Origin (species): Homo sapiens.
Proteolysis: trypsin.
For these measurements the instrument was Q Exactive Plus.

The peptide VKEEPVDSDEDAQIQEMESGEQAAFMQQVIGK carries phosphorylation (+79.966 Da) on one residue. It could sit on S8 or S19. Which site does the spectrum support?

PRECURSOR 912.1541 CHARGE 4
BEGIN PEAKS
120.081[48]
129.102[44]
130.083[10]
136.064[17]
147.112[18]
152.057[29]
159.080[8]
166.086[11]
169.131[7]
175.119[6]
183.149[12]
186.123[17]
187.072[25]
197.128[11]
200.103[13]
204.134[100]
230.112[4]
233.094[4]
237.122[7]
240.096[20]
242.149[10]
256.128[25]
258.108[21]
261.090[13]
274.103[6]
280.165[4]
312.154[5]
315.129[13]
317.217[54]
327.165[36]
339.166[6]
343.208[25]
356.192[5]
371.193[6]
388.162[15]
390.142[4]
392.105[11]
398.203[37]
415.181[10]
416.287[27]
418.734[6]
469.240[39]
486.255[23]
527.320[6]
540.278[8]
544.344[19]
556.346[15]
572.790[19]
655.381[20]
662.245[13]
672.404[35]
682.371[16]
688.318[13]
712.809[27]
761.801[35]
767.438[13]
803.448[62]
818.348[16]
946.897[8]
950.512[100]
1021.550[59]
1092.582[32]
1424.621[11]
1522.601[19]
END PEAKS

Modified at S8: VKEEPVDS[+79.9663]DEDAQIQEMESGEQAAFMQQVIGK. A fit to b13++ at 761.801, b14++ at 818.348 and b13+ at 1522.601 is obtained with S8 and not with S19.

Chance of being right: 99%
Fragment annotation:
120.081: immonium F
129.102: y1-H2O+
147.112: y1+
186.123: y2-H2O+
187.072: internal DA
197.128: internal PV
200.103: internal AQ
204.134: y2+
230.112: internal QE-CO
233.094: internal EM-CO
240.096: internal QE-H2O
242.149: internal QI
258.108: internal QE
261.090: internal EM
274.103: internal ESG
312.154: internal PVD
315.129: internal DAQ
317.217: y3+
356.192: internal QQV
371.193: internal IQE
388.162: internal MQQ
416.287: y4+
486.255: b4+
527.320: y5-NH3+
544.344: y5+
655.381: y6-NH3+
662.245: b11++
672.404: y6+
682.371: b6+
712.809: b13-H3PO4++
761.801: b13++
803.448: y7+
818.348: b14++
946.897: b16++
950.512: y8+
1021.550: y9+
1092.582: y10+
1424.621: b13-H3PO4+
1522.601: b13+